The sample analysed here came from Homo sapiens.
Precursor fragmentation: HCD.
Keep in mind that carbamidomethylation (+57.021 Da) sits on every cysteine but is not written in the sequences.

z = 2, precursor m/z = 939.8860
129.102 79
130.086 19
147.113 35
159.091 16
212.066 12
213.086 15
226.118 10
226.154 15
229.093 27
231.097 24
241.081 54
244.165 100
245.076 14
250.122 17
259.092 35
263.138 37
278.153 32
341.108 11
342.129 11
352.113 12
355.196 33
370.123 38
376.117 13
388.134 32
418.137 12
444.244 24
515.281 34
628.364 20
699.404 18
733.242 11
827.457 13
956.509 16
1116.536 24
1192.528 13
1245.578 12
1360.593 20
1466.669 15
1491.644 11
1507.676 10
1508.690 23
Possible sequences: {"EEEMDECEQALAAEPK": 0.99}
Modified residues: only the fixed ones | Precursor mass error: -4.5 ppm | Intensity explained: 72% | Backbone bonds with an ion: 13 of 15 | Taxon: Homo sapiens | Order taken from the database: A13-E14
What each peak is: 244.165 [y2]; 129.102 [y1-H2O]; 241.081 [b2-H2O]; 370.123 [b3-H2O]; 147.113 [y1]; 259.092 [b2]; 515.281 [y5]; 355.196 [y3-H2O]; 388.134 [b3]; 1116.536 [y10]; 231.097 [a2]; 444.244 [y4]; 1360.593 [y12]; 628.364 [y6]; 130.086 [y1-NH3]; 699.404 [y7]; 956.509 [y9]; 226.154 [y2-H2O]; 245.076 [internal-DE]; 827.457 [y8]; 376.117 [internal-EMD]; 1245.578 [y11]; 418.137 [internal-CEQ]; 1491.644 [y13]